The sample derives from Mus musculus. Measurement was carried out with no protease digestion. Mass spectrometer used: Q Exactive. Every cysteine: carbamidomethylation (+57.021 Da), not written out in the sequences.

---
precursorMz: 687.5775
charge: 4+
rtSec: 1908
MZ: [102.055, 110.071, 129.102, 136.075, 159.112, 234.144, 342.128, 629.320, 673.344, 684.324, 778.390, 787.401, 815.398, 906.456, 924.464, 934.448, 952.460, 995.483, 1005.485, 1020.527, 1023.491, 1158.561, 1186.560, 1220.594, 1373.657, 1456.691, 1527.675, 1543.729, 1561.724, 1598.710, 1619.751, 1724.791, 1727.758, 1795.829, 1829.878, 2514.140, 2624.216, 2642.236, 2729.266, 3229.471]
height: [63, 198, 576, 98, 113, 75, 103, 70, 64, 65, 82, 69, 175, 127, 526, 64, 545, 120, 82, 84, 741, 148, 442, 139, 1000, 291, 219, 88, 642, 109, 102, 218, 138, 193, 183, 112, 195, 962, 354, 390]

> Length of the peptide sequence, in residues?
23 residues.

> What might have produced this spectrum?
EERLTWHAYPEDAENKEKESAKS, probability 99%

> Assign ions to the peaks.
102.055 a1
110.071 immonium H
136.075 immonium Y
234.144 y2
342.128 internal PED
629.320 b5
778.390 y7
787.401 a6
815.398 b6
924.464 a7
934.448 b7-H2O
952.460 b7
1005.485 b8-H2O
1020.527 y9
1023.491 b8
1158.561 a9
1186.560 b9
1220.594 y11
1527.675 b12
1543.729 y14-H2O
1561.724 y14
1598.710 b13
1724.791 y15
1727.758 b14
1795.829 y16
2514.140 b21
2624.216 b22-H2O
2642.236 b22

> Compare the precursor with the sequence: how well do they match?
The calculated m/z is 687.5781, so the error is -0.9 ppm.